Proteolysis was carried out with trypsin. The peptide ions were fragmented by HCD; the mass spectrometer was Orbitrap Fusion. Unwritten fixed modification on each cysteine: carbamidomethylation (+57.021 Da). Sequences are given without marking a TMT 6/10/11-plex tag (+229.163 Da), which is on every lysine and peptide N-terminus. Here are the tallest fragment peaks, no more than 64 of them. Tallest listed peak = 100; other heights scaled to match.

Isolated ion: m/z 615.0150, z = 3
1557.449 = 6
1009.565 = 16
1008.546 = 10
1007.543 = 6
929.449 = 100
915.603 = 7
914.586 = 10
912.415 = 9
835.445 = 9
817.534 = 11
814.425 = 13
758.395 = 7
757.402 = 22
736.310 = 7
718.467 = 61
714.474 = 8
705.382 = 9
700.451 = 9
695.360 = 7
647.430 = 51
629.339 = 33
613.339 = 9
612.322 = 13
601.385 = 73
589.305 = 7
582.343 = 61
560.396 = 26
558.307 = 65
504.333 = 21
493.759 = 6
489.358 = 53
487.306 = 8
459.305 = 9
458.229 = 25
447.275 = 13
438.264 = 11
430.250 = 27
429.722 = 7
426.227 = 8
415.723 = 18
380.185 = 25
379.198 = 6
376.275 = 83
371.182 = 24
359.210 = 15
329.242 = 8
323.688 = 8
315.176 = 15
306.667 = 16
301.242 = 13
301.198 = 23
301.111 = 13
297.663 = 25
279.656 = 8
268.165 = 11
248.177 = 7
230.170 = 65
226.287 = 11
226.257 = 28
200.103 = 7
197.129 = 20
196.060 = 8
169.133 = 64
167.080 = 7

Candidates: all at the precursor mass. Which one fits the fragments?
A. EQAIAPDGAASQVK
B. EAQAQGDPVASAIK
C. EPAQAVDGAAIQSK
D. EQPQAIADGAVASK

Answer: B (EAQAQGDPVASAIK).

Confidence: 99%
Matched peaks: 169.133 is internal PV-CO; 197.129 is internal PV; 200.103 is internal AQ; 230.170 is whole tag; 268.165 is internal PVA; 301.111 is internal QGD; 359.210 is b1; 376.275 is y1; 430.250 is b2; 489.358 is y2; 558.307 is b3; 560.396 is y3; 612.322 is b4-NH3; 629.339 is b4; 647.430 is y4; 700.451 is y5-H2O; 718.467 is y5; 757.402 is b5; 814.425 is b6; 817.534 is y6; 912.415 is b7-NH3; 914.586 is y7; 929.449 is b7